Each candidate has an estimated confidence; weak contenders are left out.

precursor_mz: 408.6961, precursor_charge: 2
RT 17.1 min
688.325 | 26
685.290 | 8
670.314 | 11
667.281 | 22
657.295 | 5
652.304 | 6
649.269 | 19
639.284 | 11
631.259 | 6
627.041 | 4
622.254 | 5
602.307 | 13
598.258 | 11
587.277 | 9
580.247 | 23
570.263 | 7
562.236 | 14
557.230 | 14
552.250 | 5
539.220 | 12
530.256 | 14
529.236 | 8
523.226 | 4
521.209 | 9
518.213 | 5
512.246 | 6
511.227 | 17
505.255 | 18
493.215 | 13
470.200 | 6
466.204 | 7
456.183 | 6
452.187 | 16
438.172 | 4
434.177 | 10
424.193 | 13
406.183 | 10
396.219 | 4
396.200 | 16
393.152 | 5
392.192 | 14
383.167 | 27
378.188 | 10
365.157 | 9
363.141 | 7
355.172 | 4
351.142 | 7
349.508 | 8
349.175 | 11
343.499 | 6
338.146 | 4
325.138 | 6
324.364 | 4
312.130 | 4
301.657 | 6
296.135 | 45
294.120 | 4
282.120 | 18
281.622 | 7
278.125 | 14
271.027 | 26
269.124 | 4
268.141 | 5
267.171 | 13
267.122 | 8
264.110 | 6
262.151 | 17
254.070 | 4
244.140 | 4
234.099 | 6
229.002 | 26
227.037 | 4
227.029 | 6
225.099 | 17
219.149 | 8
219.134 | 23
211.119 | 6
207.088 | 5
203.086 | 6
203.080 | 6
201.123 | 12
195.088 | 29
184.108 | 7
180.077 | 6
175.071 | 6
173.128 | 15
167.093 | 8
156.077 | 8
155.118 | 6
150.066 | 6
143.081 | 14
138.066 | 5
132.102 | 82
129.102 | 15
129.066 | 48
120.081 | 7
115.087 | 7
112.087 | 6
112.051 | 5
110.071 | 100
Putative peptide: GATGHSSSL [almost certain, 99%]
Modified residues: none
Molecular formula: C32H53N11O14
Theoretical neutral mass: 815.3773 Da
Precursor error: +0.4 ppm
Share of listed intensity explained: 49%
Bonds covered: 7 of 8
Protein match: Bcl-2-like protein 1 (BCL2L1, Q07817)
Neutral mass: 815.378 Da
Order taken from the database: G1-A2
Annotated peaks:
110.071 immonium H
129.066 b2
132.102 y1
201.123 y2-H2O
219.134 y2
264.110 internal-GHS-H2O
269.124 b4-H2O
278.125 internal-TGH-H2O
282.120 internal-GHS
294.120 internal-HSS-H2O
296.135 internal-TGH
312.130 internal-HSS
383.167 internal-TGHS
396.200 a5
406.183 b5-H2O
424.193 b5
493.215 b6-H2O
511.227 b6
512.246 y5-H2O
530.256 y5
570.263 a7
580.247 b7-H2O
587.277 y6
598.258 b7
657.295 a8
667.281 b8-H2O
670.314 y7-H2O
685.290 b8
688.325 y7

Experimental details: Organism: Homo sapiens. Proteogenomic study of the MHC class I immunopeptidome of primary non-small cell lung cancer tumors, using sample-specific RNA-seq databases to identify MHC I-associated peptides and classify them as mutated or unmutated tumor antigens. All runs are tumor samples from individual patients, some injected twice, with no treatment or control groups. The sample: material: lung tumor tissue; clinical group: non-small cell lung carcinoma; extract: MHC class I immunoprecipitation (W6/32), eluted peptides. Was there a digestion step? No, the peptides were measured without protease treatment. Source instrument: orbitrap.